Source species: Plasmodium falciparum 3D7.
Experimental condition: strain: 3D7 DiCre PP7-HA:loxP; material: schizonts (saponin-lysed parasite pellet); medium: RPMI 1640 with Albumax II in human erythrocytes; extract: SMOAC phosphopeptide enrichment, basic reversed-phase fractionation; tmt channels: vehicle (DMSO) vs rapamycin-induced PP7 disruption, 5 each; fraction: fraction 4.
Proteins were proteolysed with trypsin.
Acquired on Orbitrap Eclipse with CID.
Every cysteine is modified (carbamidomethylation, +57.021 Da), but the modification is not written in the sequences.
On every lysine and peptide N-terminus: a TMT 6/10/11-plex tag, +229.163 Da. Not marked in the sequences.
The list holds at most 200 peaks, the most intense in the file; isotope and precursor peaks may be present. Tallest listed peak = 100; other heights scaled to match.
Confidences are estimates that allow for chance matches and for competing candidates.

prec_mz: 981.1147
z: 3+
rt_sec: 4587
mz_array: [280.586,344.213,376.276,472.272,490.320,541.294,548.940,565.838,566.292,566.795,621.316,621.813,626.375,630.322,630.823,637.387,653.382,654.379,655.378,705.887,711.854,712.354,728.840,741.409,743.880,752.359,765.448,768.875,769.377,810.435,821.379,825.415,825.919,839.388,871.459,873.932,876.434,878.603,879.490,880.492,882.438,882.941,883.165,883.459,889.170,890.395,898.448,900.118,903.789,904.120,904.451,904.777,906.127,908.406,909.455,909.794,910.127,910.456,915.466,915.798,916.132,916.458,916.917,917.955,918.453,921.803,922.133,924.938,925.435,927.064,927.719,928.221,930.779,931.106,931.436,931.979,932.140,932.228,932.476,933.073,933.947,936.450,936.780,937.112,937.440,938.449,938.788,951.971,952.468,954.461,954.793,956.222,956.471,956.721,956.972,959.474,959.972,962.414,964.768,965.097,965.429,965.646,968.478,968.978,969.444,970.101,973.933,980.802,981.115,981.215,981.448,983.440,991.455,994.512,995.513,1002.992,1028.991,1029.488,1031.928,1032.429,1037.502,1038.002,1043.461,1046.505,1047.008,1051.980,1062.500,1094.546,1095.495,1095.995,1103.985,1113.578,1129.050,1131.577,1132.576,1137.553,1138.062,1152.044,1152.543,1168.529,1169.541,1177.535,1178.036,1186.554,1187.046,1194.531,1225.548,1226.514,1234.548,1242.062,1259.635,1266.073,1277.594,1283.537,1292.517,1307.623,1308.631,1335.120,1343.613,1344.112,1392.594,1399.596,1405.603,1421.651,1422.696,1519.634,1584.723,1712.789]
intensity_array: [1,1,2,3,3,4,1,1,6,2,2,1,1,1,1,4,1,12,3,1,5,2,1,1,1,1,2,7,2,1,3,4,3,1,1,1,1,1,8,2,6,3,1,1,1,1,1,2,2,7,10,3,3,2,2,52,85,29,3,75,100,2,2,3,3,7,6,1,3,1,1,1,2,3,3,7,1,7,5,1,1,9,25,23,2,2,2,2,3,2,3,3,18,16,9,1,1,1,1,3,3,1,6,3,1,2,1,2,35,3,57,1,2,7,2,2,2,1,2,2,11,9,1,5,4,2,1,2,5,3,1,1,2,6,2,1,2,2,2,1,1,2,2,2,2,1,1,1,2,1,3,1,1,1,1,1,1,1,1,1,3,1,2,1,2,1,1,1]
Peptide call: NQS[+79.9663]ISS[+79.9663]TANLNYQHDNQFNK (0.85) / NQS[+79.9663]ISST[+79.9663]ANLNYQHDNQFNK (0.15)
Chemical formula: C113[13C]8H189N33[15N]2O46P2
Calculated mass: 2940.3210 Da
Explained intensity: 31%
Bonds covered: 19 of 19
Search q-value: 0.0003
Assigned peaks, taking the likeliest candidate: prec+++ iso1 at 981.448, prec+++ at 981.115, b4-H3PO4 at 654.379, y5 at 879.490, y6 at 994.512, y10++ at 768.875, y7++ at 566.292, y12++ at 882.438, y7 at 1131.577, y14++ at 968.478, y9++ at 711.854, y16-H3PO4++ at 1046.505, y16++ at 1095.495, y3 at 637.387, y11++ at 825.415, y16-H3PO4++ iso1 at 1047.008, b3-H3PO4 at 541.294, y13++ at 917.955, b2 at 472.272, y14++ iso1 at 968.978, y13++ iso1 at 918.453, b5-H2O at 821.379, b14-H3PO4++ at 925.435, y16++ iso1 at 1095.995, b4-H3PO4 iso1 at 655.378, y2 at 490.320, y12++ iso1 at 882.941, y8 at 1259.635, y11++ iso1 at 825.919, y4 at 765.448, y18-H3PO4++ iso1 at 1187.046, y10++ iso1 at 769.377, y9++ iso1 at 712.354, y17++ at 1152.044, b10 at 1405.603, y7 iso1 at 1132.576, b15++ at 1031.928, y8-H2O++ at 621.316, b18-H3PO4++ at 1177.535, y17++ iso1 at 1152.543, y7++ iso1 at 566.795, y9 at 1422.696, y15-H3PO4++ at 1002.992, b18-H3PO4++ iso1 at 1178.036, y5 iso1 at 880.492, y1 at 376.276, y6 iso1 at 995.513, b19-H3PO4++ at 1234.548, b15++ iso1 at 1032.429, y15++ at 1051.980, b6-H3PO4 at 908.406, y18-H3PO4++ at 1186.554, y8-H2O++ iso1 at 621.813, b10-H3PO4 at 1307.623, b13-H3PO4 at 1712.789, b11 at 1519.634, y14-H2O++ iso1 at 959.972, b17-H3PO4++ at 1103.985, y12-NH3++ at 873.932, b9-H3PO4 at 1194.531, b10-H3PO4 iso1 at 1308.631, y14-H2O++ at 959.474, b18++ at 1226.514, b5-H3PO4 at 741.409, y15-NH3++ at 1043.461, b9 at 1292.517, b19++ at 1283.537, b11-H3PO4 at 1421.651, y8++ at 630.322, b12-H3PO4 at 1584.723, b4 at 752.359, b5 at 839.388, y8++ iso1 at 630.823, b1 at 344.213